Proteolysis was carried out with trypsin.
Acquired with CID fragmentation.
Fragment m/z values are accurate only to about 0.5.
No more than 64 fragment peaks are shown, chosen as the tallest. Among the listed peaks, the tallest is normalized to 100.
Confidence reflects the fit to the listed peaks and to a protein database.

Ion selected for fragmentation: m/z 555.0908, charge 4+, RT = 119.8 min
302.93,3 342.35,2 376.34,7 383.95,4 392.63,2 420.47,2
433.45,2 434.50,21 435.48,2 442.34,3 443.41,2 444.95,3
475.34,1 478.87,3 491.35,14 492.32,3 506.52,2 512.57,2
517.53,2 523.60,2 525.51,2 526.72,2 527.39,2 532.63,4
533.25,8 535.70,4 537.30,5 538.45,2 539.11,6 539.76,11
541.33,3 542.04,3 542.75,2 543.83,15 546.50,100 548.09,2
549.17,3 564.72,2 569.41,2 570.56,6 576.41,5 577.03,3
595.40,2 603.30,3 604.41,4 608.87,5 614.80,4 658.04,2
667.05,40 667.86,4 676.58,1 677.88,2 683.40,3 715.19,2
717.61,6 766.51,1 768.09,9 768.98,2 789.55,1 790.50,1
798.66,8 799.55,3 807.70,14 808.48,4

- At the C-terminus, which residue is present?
  Residue: lysine (K).

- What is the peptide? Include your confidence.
  [TMT6plex]-VLLQTTPPHVIGQLDK[TMT6plex]
Certainty: secure

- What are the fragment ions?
  y(1): 376.34
b(2): 442.34
y(2): 491.35
y(2) M+1: 492.32
y(3): 604.41
y(10) 2+: 667.05
b(4): 683.40
y(12) 2+: 768.09
b(13) 2+: 807.70

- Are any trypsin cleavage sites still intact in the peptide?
  No, none.

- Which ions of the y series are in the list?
  y1, y2, y3, y10 and y12.